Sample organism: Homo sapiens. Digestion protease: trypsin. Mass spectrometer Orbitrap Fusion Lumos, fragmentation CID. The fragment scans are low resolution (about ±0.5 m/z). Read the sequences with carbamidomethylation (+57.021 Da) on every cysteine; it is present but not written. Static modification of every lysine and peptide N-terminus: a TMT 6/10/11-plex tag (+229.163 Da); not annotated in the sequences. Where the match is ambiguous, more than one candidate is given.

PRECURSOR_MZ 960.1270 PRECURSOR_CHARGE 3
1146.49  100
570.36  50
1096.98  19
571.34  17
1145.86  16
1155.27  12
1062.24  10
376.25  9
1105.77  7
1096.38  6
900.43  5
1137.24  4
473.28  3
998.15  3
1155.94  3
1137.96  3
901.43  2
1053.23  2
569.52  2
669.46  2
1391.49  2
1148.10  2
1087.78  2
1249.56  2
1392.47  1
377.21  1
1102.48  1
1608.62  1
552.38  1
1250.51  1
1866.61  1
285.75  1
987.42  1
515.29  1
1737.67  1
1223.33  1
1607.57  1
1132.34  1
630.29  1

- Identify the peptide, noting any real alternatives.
  DVADGNVSDFDNEEEEQSVPPK
ID confidence: very strong

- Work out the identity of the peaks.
  376.25 (y1) | 473.28 (y2) | 570.36 (y3) | 669.46 (y4) | 515.29 (b3) | 630.29 (b4) | 900.43 (b7) | 987.42 (b8) | 1102.48 (b9) | 1249.56 (b10) | 998.15 (b16^2) | 1062.24 (b17^2) | 1105.77 (b18^2) | 1155.27 (b19^2) | 1146.49 (b19-H2O^2) | 377.21 (y1 iso1) | 571.34 (y3 iso1) | 901.43 (b7 iso1) | 1250.51 (b10 iso1)

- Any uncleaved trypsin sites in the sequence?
  The peptide contains none.

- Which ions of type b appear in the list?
  b3, b4, b7, b8, b9, b10, b16, b17, b18 and b19.

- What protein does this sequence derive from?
  TELO2-interacting protein 1 homolog (TTI1, O43156), residues 821 to 842.